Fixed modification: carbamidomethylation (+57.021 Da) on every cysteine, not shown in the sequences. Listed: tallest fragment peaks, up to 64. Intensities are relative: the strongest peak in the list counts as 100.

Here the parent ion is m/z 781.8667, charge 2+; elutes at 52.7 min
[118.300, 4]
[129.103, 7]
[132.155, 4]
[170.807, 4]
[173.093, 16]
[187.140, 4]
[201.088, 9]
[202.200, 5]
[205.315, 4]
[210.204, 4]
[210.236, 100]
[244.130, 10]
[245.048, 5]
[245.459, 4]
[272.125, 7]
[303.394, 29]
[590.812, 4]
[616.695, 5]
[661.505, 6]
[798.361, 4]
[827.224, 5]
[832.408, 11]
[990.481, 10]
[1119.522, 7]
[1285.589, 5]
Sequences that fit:
  TAAEAEASPEKAESTA (confidence 0.90)
Mods: none | Formula: C63H103N17O29 | Calculated monoisotopic mass: 1561.7108 Da | Error: +5.2 ppm | Backbone bonds with an ion: 6 of 15 | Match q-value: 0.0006 | From protein: Small ribosomal subunit protein bS16m (mRpS16, Q9V6Y3) | Position in protein: 114-129 | Observed mass: 1561.719 Da | Order taken from the database: T1-A2, E4-A5, A7-S8, P9-E13, S14-A16
Assigned peaks: y8 at 832.408 | y10 at 990.481 | y11 at 1119.522 | b2 at 173.093 | b3 at 244.130 | b13 at 1285.589 | int AAE at 272.125

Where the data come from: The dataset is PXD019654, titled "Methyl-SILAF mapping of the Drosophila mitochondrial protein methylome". The sample material stems from Drosophila melanogaster. Cleaved with trypsin. Fragmentation = HCD.